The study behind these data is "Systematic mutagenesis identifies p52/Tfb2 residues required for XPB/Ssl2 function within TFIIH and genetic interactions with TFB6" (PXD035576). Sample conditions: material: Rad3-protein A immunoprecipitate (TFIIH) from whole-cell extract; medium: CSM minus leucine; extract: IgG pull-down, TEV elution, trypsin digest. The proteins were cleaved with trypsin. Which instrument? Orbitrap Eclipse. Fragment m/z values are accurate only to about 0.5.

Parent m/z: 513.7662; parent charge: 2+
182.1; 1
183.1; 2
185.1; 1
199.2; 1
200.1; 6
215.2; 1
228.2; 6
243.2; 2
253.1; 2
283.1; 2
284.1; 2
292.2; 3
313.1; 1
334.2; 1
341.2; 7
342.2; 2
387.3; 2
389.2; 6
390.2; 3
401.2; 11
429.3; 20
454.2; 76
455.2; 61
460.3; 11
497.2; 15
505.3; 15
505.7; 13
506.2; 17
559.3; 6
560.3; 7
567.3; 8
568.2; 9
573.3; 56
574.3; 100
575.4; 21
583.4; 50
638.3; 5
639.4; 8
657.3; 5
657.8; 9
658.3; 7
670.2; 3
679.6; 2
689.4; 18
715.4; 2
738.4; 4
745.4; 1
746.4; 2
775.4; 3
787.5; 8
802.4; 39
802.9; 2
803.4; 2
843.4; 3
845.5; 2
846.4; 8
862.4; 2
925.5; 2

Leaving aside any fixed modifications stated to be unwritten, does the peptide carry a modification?
No modifications to list.

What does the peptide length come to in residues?
10 amino acid residues.

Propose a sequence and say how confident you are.
AAFVAIGNTY
Assignment confidence: near certain, 98%

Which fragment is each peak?
mz,ion
454.2,y(4)
573.3,b(6)
505.7,prec-NH3^2
460.3,b(5)
567.3,y(5)
389.2,b(4)
638.3,y(6)
283.1,y(2)
845.5,b(9)
182.1,y(1)

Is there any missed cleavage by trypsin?
None present.

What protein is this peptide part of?
Small ribosomal subunit protein uS5 (RPS2, P25443), residues 213 to 222.